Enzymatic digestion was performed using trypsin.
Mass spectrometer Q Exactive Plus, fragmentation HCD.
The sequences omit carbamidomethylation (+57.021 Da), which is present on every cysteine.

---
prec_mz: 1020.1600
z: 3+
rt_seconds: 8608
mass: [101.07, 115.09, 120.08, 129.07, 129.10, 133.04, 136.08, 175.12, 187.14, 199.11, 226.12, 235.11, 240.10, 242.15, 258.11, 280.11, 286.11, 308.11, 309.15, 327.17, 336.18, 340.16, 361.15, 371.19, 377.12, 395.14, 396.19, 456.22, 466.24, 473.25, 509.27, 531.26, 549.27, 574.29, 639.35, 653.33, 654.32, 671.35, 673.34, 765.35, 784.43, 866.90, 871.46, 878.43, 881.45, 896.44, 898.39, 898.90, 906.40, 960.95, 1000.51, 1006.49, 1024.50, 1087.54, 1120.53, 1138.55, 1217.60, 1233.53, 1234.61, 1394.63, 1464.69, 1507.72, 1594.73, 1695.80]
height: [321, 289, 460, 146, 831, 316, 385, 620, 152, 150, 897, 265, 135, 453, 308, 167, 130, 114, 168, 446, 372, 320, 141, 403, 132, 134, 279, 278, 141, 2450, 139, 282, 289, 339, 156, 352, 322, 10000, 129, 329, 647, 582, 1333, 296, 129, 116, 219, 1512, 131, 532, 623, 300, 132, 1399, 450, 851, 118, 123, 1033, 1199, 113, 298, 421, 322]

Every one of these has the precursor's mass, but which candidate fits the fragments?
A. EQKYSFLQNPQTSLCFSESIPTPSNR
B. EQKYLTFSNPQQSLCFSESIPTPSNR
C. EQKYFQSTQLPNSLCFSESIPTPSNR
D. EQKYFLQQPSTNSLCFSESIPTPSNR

Candidate A. The counts of b and y ions that match are 21 for A, 16 for B, 17 for C and 16 for D.

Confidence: 0.99
Annotation: [(175.12, "y1"), (473.25, "y4"), (574.29, "y5"), (671.35, "y6"), (336.18, "y6++"), (784.43, "y7"), (871.46, "y8"), (1000.51, "y9"), (1087.54, "y10"), (1234.61, "y11"), (1394.63, "y12"), (1507.72, "y13"), (1594.73, "y14"), (1695.80, "y15"), (960.95, "y17++"), (258.11, "b2"), (549.27, "b4"), (896.44, "b7"), (1024.50, "b8"), (1138.55, "b9"), (1464.69, "b12"), (456.22, "y4-NH3"), (653.33, "y6-H2O"), (654.32, "y6-NH3"), (327.17, "y6-H2O++"), (240.10, "b2-H2O"), (531.26, "b4-H2O"), (765.35, "b6-H2O"), (878.43, "b7-H2O"), (1006.49, "b8-H2O"), (1120.53, "b9-H2O"), (1217.60, "b10-H2O"), (199.11, "internal PT"), (226.12, "internal PQ"), (235.11, "internal SF"), (242.15, "internal LQ"), (280.11, "internal CF-CO"), (308.11, "internal CF"), (340.16, "internal QNP"), (361.15, "internal SLC"), (395.14, "internal CFS"), (101.07, "imm. Q"), (120.08, "imm. F"), (133.04, "imm. C(cam)"), (136.08, "imm. Y")]